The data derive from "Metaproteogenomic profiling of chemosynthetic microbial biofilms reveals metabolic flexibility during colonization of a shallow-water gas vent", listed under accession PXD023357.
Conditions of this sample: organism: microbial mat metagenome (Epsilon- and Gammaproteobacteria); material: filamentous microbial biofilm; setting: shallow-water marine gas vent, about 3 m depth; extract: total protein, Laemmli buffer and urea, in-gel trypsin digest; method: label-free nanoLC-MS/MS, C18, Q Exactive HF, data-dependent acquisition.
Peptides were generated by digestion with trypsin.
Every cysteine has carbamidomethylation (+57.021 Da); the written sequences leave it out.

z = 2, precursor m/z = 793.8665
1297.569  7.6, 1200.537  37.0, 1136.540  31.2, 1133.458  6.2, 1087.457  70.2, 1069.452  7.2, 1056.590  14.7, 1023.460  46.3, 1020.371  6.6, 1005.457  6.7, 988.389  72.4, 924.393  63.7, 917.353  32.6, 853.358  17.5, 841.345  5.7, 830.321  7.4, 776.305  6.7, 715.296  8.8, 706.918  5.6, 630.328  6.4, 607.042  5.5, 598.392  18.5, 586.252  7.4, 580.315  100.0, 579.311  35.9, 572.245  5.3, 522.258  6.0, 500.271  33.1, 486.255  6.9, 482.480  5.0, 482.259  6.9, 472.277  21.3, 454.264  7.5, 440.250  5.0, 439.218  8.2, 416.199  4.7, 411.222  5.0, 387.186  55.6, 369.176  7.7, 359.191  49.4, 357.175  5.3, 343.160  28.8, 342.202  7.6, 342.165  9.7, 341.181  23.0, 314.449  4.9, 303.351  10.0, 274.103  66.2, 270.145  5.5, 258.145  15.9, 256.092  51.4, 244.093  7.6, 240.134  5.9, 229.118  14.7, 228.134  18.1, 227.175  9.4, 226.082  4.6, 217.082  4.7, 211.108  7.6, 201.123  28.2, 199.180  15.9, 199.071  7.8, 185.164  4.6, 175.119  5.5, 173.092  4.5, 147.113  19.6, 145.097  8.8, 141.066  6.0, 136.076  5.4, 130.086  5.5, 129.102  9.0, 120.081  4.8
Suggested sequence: GTEVLVASDEM(ox)YEK - 0.98
Bonds covered: 9 of 13
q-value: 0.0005
Observed mass: 1585.718 Da
Stretches of unproven order: G1-V4, Y12-E13
Marked peaks:
mz,ion
147.113,y1
439.218,y3
586.252,y4
715.296,y5
830.321,y6
917.353,y7
988.389,y8
1087.457,y9
1200.537,y10
387.186,b4
500.271,b5
129.102,y1-18
130.086,y1-17
258.145,y2-18
522.258,y4-64
853.358,y7-64
924.393,y8-64
1023.460,y9-64
1069.452,y9-18
1136.540,y10-64
141.066,b2-18
369.176,b4-18
482.259,b5-18
359.191,a4
472.277,a5
256.092,int. ASD-18
274.103,int. ASD
342.202,int. EVL
136.076,Y immonium